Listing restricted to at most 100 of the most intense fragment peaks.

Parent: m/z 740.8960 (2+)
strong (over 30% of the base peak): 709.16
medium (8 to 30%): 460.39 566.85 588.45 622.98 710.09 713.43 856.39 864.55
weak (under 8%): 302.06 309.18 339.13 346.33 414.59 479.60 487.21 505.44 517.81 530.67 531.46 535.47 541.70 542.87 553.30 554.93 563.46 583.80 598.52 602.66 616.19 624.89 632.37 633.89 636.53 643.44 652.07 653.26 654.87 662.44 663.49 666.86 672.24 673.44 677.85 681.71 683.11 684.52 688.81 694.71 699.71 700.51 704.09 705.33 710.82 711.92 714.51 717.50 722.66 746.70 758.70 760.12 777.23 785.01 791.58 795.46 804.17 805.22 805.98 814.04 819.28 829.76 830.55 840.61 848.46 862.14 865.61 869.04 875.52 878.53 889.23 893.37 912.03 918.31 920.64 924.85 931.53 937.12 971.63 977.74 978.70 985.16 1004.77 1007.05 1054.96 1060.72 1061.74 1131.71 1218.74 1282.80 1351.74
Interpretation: ATLAM(ox)LFEKPSTR
Match probability: 99%
PTMs: oxidation on M5 | Elemental formula: C65H109N17O20S | Precursor error: +1.3 ppm | Intensity explained: 14% | Cleavages seen: 5 of 12 | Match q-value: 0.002 | Organism: Haloferax volcanii | Residues the ladder does not order: A1-M5, P10-R13
Labelled peaks:
| m/z | ion |
|---|---|
| 588.45 | y5 |
| 864.55 | y7 |
| 460.39 | y4 |
| 717.50 | y6 |
| 700.51 | y6-NH3 |
| 977.74 | y8 |
| 346.33 | y3-NH3 |

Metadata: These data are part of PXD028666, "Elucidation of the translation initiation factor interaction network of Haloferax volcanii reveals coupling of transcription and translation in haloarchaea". Organism(s): Haloferax volcanii. Sample conditions: material: cytoplasmic extract, nickel affinity eluate; extract: His6-tag co-affinity isolation, tryptic digest. Proteolysis was carried out with trypsin. Mass spectrometer LTQ Orbitrap Velos, fragmentation CID. Fragments were measured at unit resolution, so match them within 0.5 m/z.